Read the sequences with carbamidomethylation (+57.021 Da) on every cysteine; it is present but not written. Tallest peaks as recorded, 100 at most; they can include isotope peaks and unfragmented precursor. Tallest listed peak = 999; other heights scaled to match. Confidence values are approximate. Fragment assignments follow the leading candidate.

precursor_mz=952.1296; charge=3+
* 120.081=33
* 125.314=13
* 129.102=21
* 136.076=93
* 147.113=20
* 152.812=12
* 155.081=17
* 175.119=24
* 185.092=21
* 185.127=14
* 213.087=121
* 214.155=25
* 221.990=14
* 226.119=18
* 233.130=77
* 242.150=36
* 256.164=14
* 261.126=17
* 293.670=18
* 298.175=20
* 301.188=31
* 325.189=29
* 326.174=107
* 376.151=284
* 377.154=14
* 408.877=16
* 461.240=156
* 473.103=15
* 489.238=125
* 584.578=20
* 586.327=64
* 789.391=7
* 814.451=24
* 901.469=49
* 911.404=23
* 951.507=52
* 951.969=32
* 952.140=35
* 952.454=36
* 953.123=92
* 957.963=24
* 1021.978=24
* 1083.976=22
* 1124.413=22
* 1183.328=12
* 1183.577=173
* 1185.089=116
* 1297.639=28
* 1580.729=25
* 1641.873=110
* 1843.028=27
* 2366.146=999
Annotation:
120.08: F immonium
129.10: y1-H2O
136.08: Y immonium
147.11: y1
155.08: int. PG
185.09: int. PD-CO
213.09: int. PD
226.12: int. PGA
233.13: a2
261.13: b2
293.67: y5 2+
301.19: y3
325.19: int. PGAV
326.17: int. PDI
376.15: b3
377.15: b3 isotope
461.24: a4
489.24: b4
586.33: y5
814.45: y7
901.47: y8
1183.58: y22 2+
1297.64: y24 2+
2366.15: y22
Interpretation: YPDIPGAVEYGITSDDLFSLDREPGK
Confidence: fairly confident, 90%
Other contenders: n/a
Modifications: none | Calculated mass: 2853.3709 Da | Explained intensity: 74% | Cleavages seen: 8 of 25 | Residues whose order the peaks leave open: Y1-P2, P5-F18, L20-D21, R22-E23, P24-G25

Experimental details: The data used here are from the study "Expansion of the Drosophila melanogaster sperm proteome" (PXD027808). The origin of the sample is Drosophila melanogaster. Proteomic analysis of sperm isolated from seminal vesicles of Drosophila melanogaster males to expand the sperm proteome. Sperm came from 7-day-old virgin and mated males, about 300 males pooled per replicate, with two biological replicates per condition planned. Conditions of this sample: strain: w1118; material: sperm from seminal vesicles; time: 7 days old; medium: cornmeal medium. Cleaved with trypsin. The mass spectrometer used for acquisition was Q Exactive.